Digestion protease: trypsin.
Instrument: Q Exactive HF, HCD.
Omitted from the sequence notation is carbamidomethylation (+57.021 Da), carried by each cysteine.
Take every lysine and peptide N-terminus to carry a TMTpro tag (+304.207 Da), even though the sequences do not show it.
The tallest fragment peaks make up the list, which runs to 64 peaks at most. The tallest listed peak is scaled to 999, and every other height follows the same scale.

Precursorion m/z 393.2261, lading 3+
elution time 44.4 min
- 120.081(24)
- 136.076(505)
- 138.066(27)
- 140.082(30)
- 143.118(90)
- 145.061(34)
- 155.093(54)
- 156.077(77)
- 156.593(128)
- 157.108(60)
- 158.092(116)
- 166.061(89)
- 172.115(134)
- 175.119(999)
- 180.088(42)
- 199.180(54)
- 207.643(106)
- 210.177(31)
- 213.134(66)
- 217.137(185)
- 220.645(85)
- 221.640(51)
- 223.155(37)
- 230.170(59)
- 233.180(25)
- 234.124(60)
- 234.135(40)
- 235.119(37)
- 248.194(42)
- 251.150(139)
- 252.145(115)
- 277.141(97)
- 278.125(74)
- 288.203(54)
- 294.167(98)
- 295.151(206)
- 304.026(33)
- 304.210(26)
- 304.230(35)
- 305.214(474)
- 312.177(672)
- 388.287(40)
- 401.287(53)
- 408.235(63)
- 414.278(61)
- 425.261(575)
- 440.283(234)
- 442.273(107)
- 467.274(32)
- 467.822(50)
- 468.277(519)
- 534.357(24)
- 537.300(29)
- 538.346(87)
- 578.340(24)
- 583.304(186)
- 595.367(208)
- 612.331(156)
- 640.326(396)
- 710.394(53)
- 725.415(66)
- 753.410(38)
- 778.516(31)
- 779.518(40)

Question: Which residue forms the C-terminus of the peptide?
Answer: R (arginine).

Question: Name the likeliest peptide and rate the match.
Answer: {"YN(deam)GLIHR": 0.99}

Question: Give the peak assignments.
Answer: immonium Y 136.076, y2(2+) 156.593, y1-H2O 157.108, y1-NH3 158.092, y1 175.119, y3(2+) 213.134, IH-CO internal 223.155, IH internal 251.150, y2-H2O 294.167, y2-NH3 295.151, tag ion 305.214, y2 312.177, y3-NH3 408.235, y3 425.261, a1 440.283, b1 468.277, y4 538.346, y5-NH3 578.340, b2 583.304, y5 595.367, a3 612.331, b3 640.326, y6 710.394, a4 725.415, b4 753.410